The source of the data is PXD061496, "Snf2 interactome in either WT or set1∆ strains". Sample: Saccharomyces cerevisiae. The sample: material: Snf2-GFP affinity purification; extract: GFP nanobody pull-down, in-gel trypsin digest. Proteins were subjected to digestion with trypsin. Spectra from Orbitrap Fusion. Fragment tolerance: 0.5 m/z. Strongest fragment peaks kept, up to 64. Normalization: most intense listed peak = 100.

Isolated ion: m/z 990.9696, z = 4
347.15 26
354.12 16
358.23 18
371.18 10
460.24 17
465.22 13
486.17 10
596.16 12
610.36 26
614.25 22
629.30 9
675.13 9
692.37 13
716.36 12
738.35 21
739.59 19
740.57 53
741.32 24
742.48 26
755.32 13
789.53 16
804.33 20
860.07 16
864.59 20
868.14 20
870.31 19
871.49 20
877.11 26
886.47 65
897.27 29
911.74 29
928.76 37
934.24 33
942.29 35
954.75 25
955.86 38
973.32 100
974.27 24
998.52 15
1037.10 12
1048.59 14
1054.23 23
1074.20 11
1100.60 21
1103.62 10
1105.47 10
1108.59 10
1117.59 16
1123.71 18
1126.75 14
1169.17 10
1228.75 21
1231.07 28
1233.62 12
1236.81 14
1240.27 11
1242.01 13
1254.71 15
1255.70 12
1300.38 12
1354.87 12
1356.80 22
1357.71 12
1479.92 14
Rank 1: FQALQQQQQQQQN[+0.9840]QQQQNQQPQQQQQQQQNPK
Conf.: very weak, 25%
Next best: FQALQQQQQQQ[+0.9840]QNQQQQNQQPQQQQQQQQNPK (very weak, 25%); FQALQQQQQQQQ[+0.9840]NQQQQNQQPQQQQQQQQNPK (very weak, 10%); FQALQQQQQQQQNQ[+0.9840]QQQNQQPQQQQQQQQNPK (very weak, 10%)
Measured neutral mass: 3959.849 Da
Fragment matches, taking the likeliest candidate: b3 at 347.15, y3 at 358.23, b4 at 460.24, y4 at 486.17, y5 at 614.25, b6 at 716.36, y12 2+ at 740.57, y6 at 742.48, y7 at 870.31, b15 2+ at 928.76, y8 at 998.52, b9 at 1100.60, y18 2+ at 1117.59, y9 at 1126.75, b10 at 1228.75, b20 2+ at 1242.01, y10 at 1254.71, y10 iso1 at 1255.70, b11 at 1356.80, b11 iso1 at 1357.71, y12 at 1479.92